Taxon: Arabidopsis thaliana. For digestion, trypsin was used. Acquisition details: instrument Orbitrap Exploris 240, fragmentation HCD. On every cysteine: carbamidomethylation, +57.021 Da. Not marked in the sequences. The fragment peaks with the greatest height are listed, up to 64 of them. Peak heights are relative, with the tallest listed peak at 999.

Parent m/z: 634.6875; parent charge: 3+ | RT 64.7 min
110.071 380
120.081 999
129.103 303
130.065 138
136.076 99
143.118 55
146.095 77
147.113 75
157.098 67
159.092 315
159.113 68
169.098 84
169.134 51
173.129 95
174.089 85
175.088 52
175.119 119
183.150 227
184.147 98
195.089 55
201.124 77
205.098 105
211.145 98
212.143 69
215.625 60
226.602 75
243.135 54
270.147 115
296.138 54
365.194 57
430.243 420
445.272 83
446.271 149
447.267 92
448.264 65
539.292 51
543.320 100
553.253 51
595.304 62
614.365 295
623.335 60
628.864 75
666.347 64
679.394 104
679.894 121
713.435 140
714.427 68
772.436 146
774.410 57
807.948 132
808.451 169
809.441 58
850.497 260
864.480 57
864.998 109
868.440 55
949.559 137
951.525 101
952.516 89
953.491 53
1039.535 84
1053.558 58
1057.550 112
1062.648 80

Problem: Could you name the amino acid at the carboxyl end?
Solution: Arginine, symbol R.

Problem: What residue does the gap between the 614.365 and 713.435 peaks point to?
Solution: Peak-to-peak difference 99.070; matches valine (V), residue mass 99.068.

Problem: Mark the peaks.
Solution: y1+ = 175.119; y4+ = 430.243; y4++ = 215.625; y5+ = 543.320; y6+ = 614.365; y7+ = 713.435; y8+ = 850.497; y9+ = 949.559; y10+ = 1062.648; y12++ = 628.864; y13++ = 679.394; y14++ = 772.436; y15++ = 807.948; b9+ = 953.491; b11++ = 595.304; b17++ = 864.480; b3-H2O+ = 270.147; precursor++ = 951.525; internal TGH = 296.138; imm H = 110.071; imm W = 159.092; y13++ 13C = 679.894; y15++ 13C = 808.451

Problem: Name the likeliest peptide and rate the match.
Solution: SSLAWTGHLVHVAIPASR, 99%

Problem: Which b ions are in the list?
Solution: b9, b11 and b17.

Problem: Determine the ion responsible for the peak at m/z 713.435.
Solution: What appears at m/z 713.435 is y7+, namely the last 7 residues (VAIPASR), charge 1+.